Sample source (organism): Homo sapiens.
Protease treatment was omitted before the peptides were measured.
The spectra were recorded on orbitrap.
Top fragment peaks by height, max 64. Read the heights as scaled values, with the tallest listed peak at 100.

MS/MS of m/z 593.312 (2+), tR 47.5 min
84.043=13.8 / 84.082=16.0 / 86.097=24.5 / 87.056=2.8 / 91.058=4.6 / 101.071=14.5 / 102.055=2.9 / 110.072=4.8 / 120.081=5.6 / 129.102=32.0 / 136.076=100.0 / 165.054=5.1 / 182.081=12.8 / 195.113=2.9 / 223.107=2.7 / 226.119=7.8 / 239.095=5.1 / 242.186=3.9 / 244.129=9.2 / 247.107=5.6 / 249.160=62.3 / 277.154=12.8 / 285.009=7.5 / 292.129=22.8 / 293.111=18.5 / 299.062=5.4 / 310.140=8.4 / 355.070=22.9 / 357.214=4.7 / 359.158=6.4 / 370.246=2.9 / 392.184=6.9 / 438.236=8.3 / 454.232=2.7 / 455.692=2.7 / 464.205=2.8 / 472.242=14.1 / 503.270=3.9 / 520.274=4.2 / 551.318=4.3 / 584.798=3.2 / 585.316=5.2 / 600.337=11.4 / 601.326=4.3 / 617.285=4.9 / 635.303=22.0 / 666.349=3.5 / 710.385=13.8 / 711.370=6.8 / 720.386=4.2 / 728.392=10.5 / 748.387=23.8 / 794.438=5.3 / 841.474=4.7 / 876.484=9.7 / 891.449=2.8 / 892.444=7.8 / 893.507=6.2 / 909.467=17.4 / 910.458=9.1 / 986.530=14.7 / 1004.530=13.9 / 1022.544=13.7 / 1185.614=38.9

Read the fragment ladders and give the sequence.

The neutral mass calculated from the precursor m/z 593.312 and charge 2+ is 1184.609 Da.

Series: y; read from: C-terminus; start: water plus a proton (19.018):
y1 182.081: +163.063 = Y
y2 310.140: +128.059 = Q
y3 438.236: +128.096 = K
y4 551.318: +113.082 = L/I
y5 666.349: +115.031 = D
y6 794.438: +128.089 = K
y7 909.467: +115.029 = D
y8 1022.544: +113.077 = L/I
Final y -> MH+: 163.07 = Y

b series, read from the N-terminus, beginning at a proton (1.007):
b2 277.154: +276.147 = a gap that fits L/I + Y (order open)
b3 392.184: +115.030 = D
b4 520.274: +128.090 = K
b5 635.303: +115.029 = D
b6 748.387: +113.084 = L/I
b7 876.484: +128.097 = K
b8 1004.530: +128.046 = Q
Last b ion to MH+ minus water: 163.08 = Y

For the matched peptide, YLDKDLKQY, the calculated mass is 1184.608 Da. Telling L from I takes more than these masses.

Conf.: 99%
Ion assignments:
immonium Q-NH3	84.04
immonium K-NH3	84.08
immonium L/I	86.10
immonium Q	101.07
immonium Y	136.08
y_1	182.08
internal LK	242.19
internal DK	244.13
a_2	249.16
b_2	277.15
y_2-H2O	292.13
y_2-NH3	293.11
y_2	310.14
internal LDK	357.21
internal DKD	359.16
internal LKQ	370.25
b_3	392.18
y_3	438.24
internal LDKD	472.24
y_8-NH3++	503.27
b_4	520.27
y_4	551.32
p-NH3++	584.80
b_5-H2O	617.29
b_5	635.30
y_5	666.35
b_6	748.39
y_6	794.44
b_7	876.48
y_7-H2O	891.45
y_7-NH3	892.44
y_7	909.47
b_8-H2O	986.53
b_8	1004.53
y_8	1022.54
p	1185.61